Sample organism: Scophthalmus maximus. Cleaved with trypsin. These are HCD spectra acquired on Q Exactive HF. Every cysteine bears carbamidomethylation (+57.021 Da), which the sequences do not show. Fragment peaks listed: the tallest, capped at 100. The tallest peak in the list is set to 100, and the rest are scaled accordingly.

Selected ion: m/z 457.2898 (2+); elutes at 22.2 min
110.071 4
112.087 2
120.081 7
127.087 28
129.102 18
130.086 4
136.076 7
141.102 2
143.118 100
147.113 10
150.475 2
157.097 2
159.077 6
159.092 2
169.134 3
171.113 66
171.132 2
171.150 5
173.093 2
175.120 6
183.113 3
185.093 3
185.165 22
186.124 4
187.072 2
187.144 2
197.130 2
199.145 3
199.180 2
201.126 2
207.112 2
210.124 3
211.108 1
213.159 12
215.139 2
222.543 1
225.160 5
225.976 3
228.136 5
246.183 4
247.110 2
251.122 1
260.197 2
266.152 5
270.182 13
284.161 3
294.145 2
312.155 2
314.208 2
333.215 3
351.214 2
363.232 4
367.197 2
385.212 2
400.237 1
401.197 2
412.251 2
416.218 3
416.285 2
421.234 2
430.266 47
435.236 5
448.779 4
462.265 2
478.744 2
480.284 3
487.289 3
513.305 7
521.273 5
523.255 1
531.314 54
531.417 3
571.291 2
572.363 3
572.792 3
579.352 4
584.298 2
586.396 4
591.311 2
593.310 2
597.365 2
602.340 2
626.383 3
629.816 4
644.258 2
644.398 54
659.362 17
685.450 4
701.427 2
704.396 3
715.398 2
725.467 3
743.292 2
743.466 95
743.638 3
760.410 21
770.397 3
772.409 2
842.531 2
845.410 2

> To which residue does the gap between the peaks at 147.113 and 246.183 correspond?
A residue mass of 99.068, that of valine (V), matches the observed gap of 99.070.

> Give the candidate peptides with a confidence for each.
AVVITPSVK (almost certain)

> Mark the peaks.
129.102  y1-H2O
130.086  y1-NH3
143.118  a2
147.113  y1
157.097  int(PS-CO)
171.113  b2
171.150  int(VV-CO)
185.093  int(PS)
185.165  int(VI-CO)
187.144  int(IT-CO)
197.130  int(IT-H2O)
199.145  int(VV)
213.159  int(VI)
215.139  int(IT)
246.183  y2
266.152  int(PSV-H2O)
270.182  b3
284.161  int(PSV)
314.208  int(VIT)
333.215  y3
363.232  y7-H2O++
412.251  y4-H2O
430.266  y4
448.779  p-NH3++
513.305  y5-H2O
531.314  y5
626.383  y6-H2O
644.398  y6
743.466  y7
842.531  y8

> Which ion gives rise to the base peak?
The ion observed at m/z 143.118 is a2. It represents the first 2 residues (AV), charge 1+, minus CO.

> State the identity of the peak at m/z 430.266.
m/z 430.266 is due to y4, that is, the last 4 residues (PSVK), charge 1+.

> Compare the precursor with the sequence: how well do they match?
Calculated m/z 457.2895 implies an error of +0.7 ppm.